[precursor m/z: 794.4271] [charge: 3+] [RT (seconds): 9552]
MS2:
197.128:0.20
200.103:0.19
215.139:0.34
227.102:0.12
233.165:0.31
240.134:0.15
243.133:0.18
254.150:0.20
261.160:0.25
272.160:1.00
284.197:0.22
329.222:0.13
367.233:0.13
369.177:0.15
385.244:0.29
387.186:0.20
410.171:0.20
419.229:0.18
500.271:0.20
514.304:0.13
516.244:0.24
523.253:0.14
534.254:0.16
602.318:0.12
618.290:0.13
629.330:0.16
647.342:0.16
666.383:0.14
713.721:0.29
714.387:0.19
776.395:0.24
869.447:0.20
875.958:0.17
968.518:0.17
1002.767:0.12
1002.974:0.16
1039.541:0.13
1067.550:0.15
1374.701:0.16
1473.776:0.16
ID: ELPPSTIAVVTFSGLHSAANLEK
ID confidence: uncertain, 60%
Peaks accounted for: a(2) 215.139; y(21)(3+) 713.721; y(8) 869.447; b(4)-H2O 419.229; b(2) 243.133; y(13) 1374.701; y(14) 1473.776

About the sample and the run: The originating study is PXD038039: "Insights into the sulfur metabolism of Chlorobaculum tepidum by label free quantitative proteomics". This sample is of Chlorobaculum tepidum TLS origin. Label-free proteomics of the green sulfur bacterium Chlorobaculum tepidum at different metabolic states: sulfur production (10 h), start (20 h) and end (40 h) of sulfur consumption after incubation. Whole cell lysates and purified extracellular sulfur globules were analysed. Conditions of this sample: material: whole cell lysate; time: 40 hours post incubation. Proteolysis was carried out with trypsin. Note that fragmentation was by HCD.